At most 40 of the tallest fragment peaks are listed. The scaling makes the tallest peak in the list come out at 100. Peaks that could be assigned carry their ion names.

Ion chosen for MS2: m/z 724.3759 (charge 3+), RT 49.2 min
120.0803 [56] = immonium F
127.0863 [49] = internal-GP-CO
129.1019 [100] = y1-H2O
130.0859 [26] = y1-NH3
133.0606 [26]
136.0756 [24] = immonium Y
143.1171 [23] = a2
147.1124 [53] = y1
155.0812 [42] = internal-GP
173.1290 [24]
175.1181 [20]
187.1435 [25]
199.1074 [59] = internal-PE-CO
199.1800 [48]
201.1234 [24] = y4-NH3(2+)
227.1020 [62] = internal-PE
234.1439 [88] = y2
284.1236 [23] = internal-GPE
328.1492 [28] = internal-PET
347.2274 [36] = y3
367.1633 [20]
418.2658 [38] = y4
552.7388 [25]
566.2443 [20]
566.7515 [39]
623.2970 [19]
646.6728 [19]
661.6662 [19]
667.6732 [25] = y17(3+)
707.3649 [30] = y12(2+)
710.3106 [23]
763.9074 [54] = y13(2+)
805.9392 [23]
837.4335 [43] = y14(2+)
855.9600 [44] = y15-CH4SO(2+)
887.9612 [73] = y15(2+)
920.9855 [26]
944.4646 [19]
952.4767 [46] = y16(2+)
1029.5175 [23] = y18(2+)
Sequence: LGPETFLAM(ox)DRFPYVALSK
Est. probability: 99%
Formula: C101H155N23O28S | Monoisotopic mass: 2170.1133 Da | Error: -3.4 ppm | Bonds covered: 11 of 18 | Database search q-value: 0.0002 | Species: Homo sapiens

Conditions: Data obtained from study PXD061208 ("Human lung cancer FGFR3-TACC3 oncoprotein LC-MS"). The origin of the sample is Homo sapiens. For digestion, trypsin was used. The mass spectrometer used was Orbitrap Exploris 480, with HCD as the fragmentation method.